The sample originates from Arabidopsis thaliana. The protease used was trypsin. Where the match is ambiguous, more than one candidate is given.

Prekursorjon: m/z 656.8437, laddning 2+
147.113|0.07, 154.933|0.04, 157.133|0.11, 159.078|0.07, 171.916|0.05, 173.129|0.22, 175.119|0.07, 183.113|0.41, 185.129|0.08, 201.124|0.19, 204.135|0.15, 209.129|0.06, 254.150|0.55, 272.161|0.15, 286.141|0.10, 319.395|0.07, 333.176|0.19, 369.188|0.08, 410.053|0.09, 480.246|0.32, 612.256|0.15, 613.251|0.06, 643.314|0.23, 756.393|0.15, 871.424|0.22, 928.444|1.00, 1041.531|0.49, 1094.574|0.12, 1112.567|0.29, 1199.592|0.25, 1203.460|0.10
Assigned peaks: 147.11 [y1], 157.13 [int. AL-CO], 159.08 [int. SA], 173.13 [a2], 183.11 [b2-H2O], 185.13 [int. AL], 201.12 [b2], 204.14 [y2], 254.15 [b3-H2O], 272.16 [b3], 286.14 [int. LGD], 333.18 [y3], 480.25 [y4], 643.31 [y5], 756.39 [y6], 871.42 [y7], 928.44 [y8], 1041.53 [y9], 1112.57 [y10], 1199.59 [y11]
Likeliest peptide: LSALGDLYFEGK
Reliability: 99%
Calculated mass: 1311.6711 Da; Mass error: +1.4 ppm; Explained intensity: 85%; Order not shown by the fragments: none